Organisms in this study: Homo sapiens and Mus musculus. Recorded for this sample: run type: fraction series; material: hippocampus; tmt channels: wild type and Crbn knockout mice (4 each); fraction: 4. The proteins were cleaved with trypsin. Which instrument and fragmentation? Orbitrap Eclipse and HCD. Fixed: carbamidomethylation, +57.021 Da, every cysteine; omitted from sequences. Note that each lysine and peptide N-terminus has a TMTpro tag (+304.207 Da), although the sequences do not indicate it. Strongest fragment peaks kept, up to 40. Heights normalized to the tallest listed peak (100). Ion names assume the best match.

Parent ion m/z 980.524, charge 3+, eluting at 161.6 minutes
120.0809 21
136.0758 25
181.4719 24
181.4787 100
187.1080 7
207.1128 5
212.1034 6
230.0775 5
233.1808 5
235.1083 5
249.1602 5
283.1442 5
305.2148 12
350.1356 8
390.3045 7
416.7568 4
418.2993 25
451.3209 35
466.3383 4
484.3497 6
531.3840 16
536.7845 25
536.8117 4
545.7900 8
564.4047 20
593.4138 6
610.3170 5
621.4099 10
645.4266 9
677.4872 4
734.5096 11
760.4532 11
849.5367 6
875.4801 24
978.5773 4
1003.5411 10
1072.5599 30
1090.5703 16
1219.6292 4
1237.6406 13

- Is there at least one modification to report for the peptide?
  Modifications to report: none.

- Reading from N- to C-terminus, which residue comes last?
  K = lysine.

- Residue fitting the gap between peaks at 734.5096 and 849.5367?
  Peak-to-peak difference 115.0271; matches aspartate (D), residue mass 115.0269.

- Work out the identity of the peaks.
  {"y1 +K": 451.3209, "y2 +I": 564.4047, "y3 +L": 677.4872, "y4 +G": 734.5096, "y5 +D": 849.5367, "y6 +E": 978.5773, "b1 +I": 418.2993, "b2 +I": 531.3840, "b3 +N": 645.4266, "b4 +D": 760.4532, "b5 +D": 875.4801, "b6 +Q": 1003.5411, "b7 +S": 1090.5703, "b8 +F": 1237.6406, "y5-NH3(2+)": 416.7568, "b7-H2O": 1072.5599, "b8-H2O": 1219.6292, "a1": 390.3045, "int(SF-CO)": 207.1128, "int(ND)": 230.0775, "int(SF)": 235.1083, "int(YAD)": 350.1356, "F immonium": 120.0809, "Y immonium": 136.0758, "intact tag": 305.2148}

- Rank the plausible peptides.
  IINDDQSFYADVYLEDGLIK (confidence 0.99)

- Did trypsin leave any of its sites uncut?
  No, none.

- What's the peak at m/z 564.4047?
  That peak, m/z 564.4047, is y2: the last 2 residues (IK), charge 1+.

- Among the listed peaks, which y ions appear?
  y1, y2, y3, y4, y5 and y6.

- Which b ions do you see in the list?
  b1, b2, b3, b4, b5, b6, b7 and b8.